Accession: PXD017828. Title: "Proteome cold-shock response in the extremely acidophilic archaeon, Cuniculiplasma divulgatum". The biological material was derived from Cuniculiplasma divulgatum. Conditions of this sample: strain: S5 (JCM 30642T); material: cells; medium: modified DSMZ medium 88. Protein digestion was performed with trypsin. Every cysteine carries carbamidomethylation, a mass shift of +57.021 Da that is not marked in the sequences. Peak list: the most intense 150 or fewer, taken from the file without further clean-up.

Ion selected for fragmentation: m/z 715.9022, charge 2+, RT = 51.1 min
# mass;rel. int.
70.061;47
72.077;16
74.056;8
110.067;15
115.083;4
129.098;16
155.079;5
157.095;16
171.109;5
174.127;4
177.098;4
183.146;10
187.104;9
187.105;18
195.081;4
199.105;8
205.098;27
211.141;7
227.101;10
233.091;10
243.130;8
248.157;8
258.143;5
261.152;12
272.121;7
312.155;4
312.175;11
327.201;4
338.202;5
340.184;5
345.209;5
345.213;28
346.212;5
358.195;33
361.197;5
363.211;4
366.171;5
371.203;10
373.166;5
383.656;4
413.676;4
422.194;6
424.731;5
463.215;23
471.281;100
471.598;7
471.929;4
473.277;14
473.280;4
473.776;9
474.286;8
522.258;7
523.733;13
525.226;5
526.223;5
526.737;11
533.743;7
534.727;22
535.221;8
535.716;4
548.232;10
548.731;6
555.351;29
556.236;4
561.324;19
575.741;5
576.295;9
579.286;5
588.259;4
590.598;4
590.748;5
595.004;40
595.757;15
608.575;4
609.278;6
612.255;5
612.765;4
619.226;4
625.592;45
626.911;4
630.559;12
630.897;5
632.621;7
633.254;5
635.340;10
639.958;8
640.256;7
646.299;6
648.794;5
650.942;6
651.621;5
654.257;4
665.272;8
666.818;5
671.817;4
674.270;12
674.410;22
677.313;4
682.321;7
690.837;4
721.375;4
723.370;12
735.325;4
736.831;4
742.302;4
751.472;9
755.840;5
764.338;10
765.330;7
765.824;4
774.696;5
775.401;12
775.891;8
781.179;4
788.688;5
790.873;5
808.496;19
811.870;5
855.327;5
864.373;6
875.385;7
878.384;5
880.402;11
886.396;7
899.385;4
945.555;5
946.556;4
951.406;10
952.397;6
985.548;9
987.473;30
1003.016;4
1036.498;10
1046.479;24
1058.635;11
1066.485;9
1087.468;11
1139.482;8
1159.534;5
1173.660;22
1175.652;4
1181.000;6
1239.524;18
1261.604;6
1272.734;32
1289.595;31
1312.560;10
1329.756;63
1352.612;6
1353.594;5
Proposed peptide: TGVDIHGPVPLPTK - near certain
Modified residues: none
Formula: C65H107N17O19
Calculated monoisotopic mass: 1429.7929 Da
Error: -2.1 ppm
Share of listed intensity explained: 17%
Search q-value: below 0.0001
From protein: Small ribosomal subunit protein uS10 (rps10, A0A1N5VIN3)
Position in protein: 32-45
Organism: Cuniculiplasma divulgatum
Order taken from the database: P8-V9, P10-L11, T13-K14
Fragment assignments: 248.16 y2 +TK; 345.21 y3 +P; 555.35 y5 +PL; 751.47 y7 +PV; 808.50 y8 +G; 945.56 y9 +H; 473.28 y9(2+); 1058.64 y10 +I; 1173.66 y11 +D; 1272.73 y12 +V; 1329.76 y13 +G; 258.14 b3 +TGV; 373.17 b4 +D; 327.20 y3-18; 473.78 y9(2+) 13C; 946.56 y9 13C